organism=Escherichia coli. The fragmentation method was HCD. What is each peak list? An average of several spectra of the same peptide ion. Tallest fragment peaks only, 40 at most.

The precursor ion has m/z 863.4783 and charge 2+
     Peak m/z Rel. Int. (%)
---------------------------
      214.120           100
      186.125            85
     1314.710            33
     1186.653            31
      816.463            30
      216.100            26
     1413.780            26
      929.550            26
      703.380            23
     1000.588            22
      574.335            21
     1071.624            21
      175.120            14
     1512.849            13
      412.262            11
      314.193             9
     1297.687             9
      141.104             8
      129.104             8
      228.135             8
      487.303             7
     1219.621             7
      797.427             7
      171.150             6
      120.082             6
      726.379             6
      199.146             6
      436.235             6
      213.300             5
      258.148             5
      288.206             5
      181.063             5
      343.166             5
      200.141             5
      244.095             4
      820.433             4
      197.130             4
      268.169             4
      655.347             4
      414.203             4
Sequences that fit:
* [Carbamidomethyl]-GVVVQDAALLESGAAIR, probability 0.99
Formula: C74H128N22O25
Monoisotopic mass: 1724.9421 Da
Source protein: Uncharacterized tRNA/rRNA methyltransferase YfiF (yfiF, P0AGJ5)
Protein's organism: Escherichia coli
Residues the ladder does not order: G1-V2, G13-A15
Peak identities: b2 (214.120), a2 (186.125), y13 (1314.710), y12 (1186.653), y8 (816.463), int(SGA) (216.100), y14 (1413.780), y9 (929.550), y7 (703.380), y10 (1000.588), y6 (574.335), y11 (1071.624), y1 (175.120), y15 (1512.849), b4 (412.262), y13-NH3 (1297.687), int(VQ) (228.135), y5 (487.303), b8 (797.427), int(VV-CO) (171.150), b7 (726.379), int(VV) (199.146), y2 (288.206), int(VQD) (343.166), int(VQ-CO) (200.141), int(QD) (244.095), b6 (655.347), int(VQDA) (414.203)